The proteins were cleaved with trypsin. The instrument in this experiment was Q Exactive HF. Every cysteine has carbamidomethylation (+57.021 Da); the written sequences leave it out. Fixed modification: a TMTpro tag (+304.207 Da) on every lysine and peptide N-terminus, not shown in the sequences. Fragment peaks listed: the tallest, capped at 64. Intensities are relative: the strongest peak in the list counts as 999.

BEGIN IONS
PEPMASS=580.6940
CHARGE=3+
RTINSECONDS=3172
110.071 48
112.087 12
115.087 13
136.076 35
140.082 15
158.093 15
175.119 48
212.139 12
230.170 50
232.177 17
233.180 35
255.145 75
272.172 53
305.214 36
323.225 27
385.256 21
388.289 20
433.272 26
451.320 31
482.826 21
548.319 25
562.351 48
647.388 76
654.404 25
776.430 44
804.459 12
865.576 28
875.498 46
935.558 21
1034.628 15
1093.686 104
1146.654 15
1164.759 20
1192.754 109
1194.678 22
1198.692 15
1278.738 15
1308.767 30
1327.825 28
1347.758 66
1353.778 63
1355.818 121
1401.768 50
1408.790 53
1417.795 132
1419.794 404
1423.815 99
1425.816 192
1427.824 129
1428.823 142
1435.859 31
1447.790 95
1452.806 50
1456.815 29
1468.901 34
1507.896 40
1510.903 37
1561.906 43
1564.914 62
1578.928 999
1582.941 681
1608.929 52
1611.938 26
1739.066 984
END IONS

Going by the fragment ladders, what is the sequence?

Precursor (3+) at m/z 580.6940: neutral mass 1739.060 Da.

From the C-terminus, the y series, with water plus one proton (19.018) as its origin:
y1 175.119: +156.101 = R
y2 272.172: +97.053 = P
y3 385.256: +113.084 = L/I
y4 548.319: +163.063 = Y
y5 647.388: +99.069 = V
y6 776.430: +129.042 = E
y7 875.498: +99.068 = V
From the final y ion to the whole peptide (MH+): 864.57 = tentatively K(+304.21) + Q, after taking off the terminal +304.21, order unknown

From a start of one proton (1.007), the b ions read from the N-terminal end:
b1 433.272: +432.265 = Q with the terminal +304.21
b2 865.576: +432.304 = K(+304.21)
b4 1093.686: +228.110 = tentatively D + L/I, or E + V, or M + P, order unknown
b5 1192.754: +99.068 = V
b6 1355.818: +163.064 = Y
b7 1468.901: +113.083 = L/I
Whole peptide (MH+, less water) minus the last b ion: 253.16 = tentatively P + R, order unknown

The matched sequence, QKVEVYLPR, has a theoretical mass of 1739.059 Da. The ladders do not distinguish L from I.

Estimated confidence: 99%
Peaks accounted for:
112.087	Imm-R-NH3
136.076	Imm-Y
158.093	y(1)-NH3
175.119	y(1)
255.145	y(2)-NH3
272.172	y(2)
305.214	tag ion
385.256	y(3)
433.272	b(1)
482.826	b(3)++
548.319	y(4)
647.388	y(5)
654.404	y(8)++
776.430	y(6)
865.576	b(2)
875.498	y(7)
1093.686	b(4)
1164.759	a(5)
1192.754	b(5)
1327.825	a(6)
1355.818	b(6)
1468.901	b(7)